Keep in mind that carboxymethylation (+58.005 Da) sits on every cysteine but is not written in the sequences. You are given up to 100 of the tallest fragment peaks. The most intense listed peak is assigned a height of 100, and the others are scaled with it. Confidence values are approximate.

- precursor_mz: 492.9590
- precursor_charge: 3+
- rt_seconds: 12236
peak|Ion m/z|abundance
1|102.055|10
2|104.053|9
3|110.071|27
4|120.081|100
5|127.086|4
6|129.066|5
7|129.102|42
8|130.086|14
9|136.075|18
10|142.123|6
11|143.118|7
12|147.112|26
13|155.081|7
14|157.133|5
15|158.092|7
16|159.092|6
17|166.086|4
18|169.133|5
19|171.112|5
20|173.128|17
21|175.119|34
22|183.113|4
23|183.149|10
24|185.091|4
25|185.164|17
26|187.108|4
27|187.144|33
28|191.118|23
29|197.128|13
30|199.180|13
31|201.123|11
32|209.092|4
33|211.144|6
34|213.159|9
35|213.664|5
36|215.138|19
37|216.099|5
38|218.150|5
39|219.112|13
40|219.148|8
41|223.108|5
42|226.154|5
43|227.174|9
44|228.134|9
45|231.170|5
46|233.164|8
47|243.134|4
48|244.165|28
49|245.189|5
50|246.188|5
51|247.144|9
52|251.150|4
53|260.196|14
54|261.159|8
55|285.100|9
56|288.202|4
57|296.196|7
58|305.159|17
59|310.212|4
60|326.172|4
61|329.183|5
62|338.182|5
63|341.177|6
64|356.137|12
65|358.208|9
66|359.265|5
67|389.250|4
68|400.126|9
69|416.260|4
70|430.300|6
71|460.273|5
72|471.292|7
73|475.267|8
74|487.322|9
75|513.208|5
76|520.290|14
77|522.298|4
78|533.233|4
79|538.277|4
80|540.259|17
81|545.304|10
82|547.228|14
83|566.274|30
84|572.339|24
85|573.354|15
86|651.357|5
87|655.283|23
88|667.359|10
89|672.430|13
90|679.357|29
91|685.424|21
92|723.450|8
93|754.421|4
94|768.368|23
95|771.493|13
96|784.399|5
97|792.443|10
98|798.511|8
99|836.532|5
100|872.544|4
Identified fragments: y1-H2O+ at 129.102 | b5+ at 566.274 | b6+ at 679.357 | y2+ at 244.165 | imm(H) at 110.071 | y1+ at 147.112 | y5+ at 572.339 | y6+ at 685.424 | y1-NH3+ at 130.086 | b3+ at 356.137 | b7+ at 792.443 | y3+ at 358.208 | imm(M) at 104.053 | b2+ at 285.100 | y7+ at 798.511 | y4+ at 471.292 | y3-NH3+ at 341.177 | internal TLN at 329.183 | y2-H2O+ at 226.154 | a5+ at 538.277
Matches:
1. HM[Oxidation]APILLLTLNPK, probability 0.99
Molecular formula: C68H117N17O17S
Theoretical neutral mass: 1475.8534 Da
Error: +1.2 ppm
Share of listed intensity explained: 28%
From protein: NADH-ubiquinone oxidoreductase chain 4 (ND4, E1CJB8)
Measured neutral mass: 1475.855 Da

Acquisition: Species in the dataset: Callithrix jacchus and Mus musculus. The sample: health: normal; time: adult; extract: postsynaptic density fraction. Protease: trypsin. Fragmentation by HCD; spectra measured on Q Exactive HF-X.